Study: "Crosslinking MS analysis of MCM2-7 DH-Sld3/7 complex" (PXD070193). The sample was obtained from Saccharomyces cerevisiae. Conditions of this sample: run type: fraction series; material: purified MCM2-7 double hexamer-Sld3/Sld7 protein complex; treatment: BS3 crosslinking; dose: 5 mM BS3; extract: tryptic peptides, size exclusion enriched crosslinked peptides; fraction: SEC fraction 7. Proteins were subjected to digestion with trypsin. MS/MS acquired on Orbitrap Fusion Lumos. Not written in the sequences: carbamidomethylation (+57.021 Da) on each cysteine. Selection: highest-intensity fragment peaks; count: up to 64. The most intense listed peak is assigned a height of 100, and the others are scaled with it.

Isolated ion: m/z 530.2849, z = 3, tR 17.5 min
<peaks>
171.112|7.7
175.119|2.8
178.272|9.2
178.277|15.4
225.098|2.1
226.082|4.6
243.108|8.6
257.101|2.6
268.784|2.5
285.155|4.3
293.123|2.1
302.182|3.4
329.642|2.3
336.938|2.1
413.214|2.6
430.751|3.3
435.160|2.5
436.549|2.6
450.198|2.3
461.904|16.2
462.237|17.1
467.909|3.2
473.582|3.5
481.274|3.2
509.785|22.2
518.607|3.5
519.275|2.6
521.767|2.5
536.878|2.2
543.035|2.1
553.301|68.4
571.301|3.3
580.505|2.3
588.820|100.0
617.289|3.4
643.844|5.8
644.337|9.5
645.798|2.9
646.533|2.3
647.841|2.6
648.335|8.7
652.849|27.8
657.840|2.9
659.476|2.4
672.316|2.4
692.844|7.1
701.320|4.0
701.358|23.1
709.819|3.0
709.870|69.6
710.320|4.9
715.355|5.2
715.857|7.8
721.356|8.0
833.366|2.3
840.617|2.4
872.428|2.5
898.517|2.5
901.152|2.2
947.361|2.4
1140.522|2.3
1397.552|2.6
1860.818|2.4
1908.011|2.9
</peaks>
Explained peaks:
- y1 +R, 175.119
- y7++, 430.751
- y8++ +T, 481.274
- y9++ +G, 509.785
- y10++ +S, 553.301
- y11++ +A, 588.820
- y12++ +Q, 652.849
- y13++ +N, 709.870
- y13+++, 473.582
- b2 +GL, 171.112
- b3 +N, 285.155
- b4 +Q, 413.214
- y12-H2O++, 643.844
- y12-NH3++, 644.337
- y13-NH3++, 701.358
- NQ internal, 243.108
Potential peptides:
#1 GLNQASGTSLSEIRR - confident, 99%
PTMs: none
Chemical formula: C64H113N23O24
Theoretical neutral mass: 1587.8329 Da
Precursor error: -0.0 ppm
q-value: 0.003
From protein: Minichromosome maintenance protein 5 (MCM5, P29496)
Protein positions: 699-713
Organism: Saccharomyces cerevisiae
Specificity: one end was not made by the enzyme
Residues the ladder does not order: G1-L2, S9-R14